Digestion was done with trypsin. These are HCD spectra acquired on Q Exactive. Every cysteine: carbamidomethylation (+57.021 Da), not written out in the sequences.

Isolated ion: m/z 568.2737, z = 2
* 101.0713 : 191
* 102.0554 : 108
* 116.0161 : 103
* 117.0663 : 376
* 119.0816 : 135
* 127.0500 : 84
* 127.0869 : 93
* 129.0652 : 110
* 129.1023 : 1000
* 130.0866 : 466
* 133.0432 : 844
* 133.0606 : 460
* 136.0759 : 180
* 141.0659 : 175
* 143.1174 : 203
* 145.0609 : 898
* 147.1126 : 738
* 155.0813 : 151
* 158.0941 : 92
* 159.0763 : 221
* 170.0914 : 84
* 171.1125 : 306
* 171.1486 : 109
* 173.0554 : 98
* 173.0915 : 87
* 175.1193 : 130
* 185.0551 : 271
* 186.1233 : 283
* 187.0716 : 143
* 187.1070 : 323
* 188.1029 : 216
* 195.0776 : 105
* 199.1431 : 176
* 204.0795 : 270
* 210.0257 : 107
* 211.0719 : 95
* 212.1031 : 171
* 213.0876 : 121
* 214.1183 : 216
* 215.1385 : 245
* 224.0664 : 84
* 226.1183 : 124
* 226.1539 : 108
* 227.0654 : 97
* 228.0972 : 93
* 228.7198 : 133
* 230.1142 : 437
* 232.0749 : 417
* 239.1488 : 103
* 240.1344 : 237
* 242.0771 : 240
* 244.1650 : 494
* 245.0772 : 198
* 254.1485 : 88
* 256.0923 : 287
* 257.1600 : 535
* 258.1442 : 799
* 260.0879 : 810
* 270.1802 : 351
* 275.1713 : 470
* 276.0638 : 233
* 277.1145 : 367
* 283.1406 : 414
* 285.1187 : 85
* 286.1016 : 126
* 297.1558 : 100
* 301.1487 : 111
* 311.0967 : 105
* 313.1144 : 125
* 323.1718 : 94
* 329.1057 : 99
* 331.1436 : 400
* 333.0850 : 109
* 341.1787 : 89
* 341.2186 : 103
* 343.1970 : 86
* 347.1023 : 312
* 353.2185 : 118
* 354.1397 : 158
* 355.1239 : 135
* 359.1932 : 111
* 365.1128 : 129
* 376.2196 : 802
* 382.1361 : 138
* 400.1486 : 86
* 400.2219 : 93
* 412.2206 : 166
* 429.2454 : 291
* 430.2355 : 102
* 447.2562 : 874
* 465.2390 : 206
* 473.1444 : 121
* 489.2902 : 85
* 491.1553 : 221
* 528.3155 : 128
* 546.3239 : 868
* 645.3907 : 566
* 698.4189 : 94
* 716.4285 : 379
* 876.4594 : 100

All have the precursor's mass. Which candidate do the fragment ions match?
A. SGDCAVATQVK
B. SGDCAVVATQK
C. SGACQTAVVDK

Choose B, SGDCAVVATQK. Per candidate, the matched b and y ions number 8 for A, 11 for B and 2 for C.

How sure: 99%
Fragment assignments: y1 147.1126; y2 275.1713; y3 376.2196; y4 447.2562; y5 546.3239; y6 645.3907; y7 716.4285; y8 876.4594; b2 145.0609; b3 260.0879; b5 491.1553; y1-H2O 129.1023; y1-NH3 130.0866; y2-H2O 257.1600; y2-NH3 258.1442; y3-NH3 359.1932; y4-H2O 429.2454; y5-H2O 528.3155; y7-H2O 698.4189; b2-H2O 127.0500; b3-H2O 242.0771; b5-H2O 473.1444; a2 117.0663; internal AVV 270.1802; internal ATQ-H2O 283.1406; internal ATQ 301.1487; internal CAV 331.1436; internal GDC 333.0850; internal AVVA 341.2186; internal DCA 347.1023; internal VATQ 400.2219; Q immonium 101.0713; C(cam) immonium 133.0432